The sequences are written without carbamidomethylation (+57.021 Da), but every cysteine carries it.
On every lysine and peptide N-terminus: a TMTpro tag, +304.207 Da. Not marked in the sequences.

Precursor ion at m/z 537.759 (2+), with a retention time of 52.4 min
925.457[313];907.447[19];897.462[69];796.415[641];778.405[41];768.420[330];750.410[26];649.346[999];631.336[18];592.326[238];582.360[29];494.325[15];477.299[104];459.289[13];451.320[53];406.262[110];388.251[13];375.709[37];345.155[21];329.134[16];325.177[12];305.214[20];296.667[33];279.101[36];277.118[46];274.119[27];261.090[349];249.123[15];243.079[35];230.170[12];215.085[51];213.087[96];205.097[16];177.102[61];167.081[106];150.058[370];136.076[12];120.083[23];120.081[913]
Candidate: TADGFEM
Posterior probability: 0.99
Modifications: only the fixed ones; Calculated monoisotopic mass: 1073.5024 Da; Cleavages seen: 6 of 6; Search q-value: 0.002; Observed mass: 1073.503 Da; Peptide ends: one end was not made by the enzyme; Order taken from the database: none
Ion assignments: 150.058 y1 | 279.101 y2 | 406.262 b1 | 477.299 b2 | 592.326 b3 | 649.346 b4 | 796.415 b5 | 925.457 b6 | 261.090 y2-H2O | 459.289 b2-H2O | 631.336 b4-H2O | 778.405 b5-H2O | 907.447 b6-H2O | 768.420 a5 | 897.462 a6 | 177.102 GF-CO internal | 205.097 GF internal | 249.123 FE-CO internal | 277.118 FE internal | 120.081 imm F | 305.214 cleaved tag

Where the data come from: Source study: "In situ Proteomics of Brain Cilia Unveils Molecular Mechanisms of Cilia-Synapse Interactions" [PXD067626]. Organism of origin: Mus musculus. Sample details: extract: streptavidin-enriched biotinylated proteins; fraction: fraction 1. Proteins were proteolysed with trypsin. The technique used to fragment the peptides was HCD.